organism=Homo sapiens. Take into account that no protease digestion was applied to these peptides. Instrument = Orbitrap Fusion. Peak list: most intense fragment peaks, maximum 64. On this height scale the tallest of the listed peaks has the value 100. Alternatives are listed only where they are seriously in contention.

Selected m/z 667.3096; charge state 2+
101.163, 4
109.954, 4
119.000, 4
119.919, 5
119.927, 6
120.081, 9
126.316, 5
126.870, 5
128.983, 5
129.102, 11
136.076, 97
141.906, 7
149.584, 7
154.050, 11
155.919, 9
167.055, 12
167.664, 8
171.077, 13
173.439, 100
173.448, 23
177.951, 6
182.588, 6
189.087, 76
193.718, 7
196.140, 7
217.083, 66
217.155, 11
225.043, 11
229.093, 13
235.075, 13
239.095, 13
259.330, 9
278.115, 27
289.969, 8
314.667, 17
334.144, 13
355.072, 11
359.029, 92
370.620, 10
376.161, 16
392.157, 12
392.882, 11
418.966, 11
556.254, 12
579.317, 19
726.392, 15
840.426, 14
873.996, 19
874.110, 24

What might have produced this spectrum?
SEYNNFKSM[Oxidation]VV - confident

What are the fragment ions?
mz,ion
120.081,imm F
136.076,imm Y
189.087,a2
217.083,b2
217.155,y2
334.144,int SM[Oxidation]V
376.161,int NNF
392.157,int YNN
579.317,y5
726.392,y6
840.426,y7

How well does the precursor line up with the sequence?
Calculated m/z 667.3083 implies an error of +2.0 ppm.

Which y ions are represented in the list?
y2, y5, y6 and y7.

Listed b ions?
b2.

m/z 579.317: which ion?
The peak at m/z 579.317 comes from y5, that is, the last 5 residues (KSMVV), charge 1+.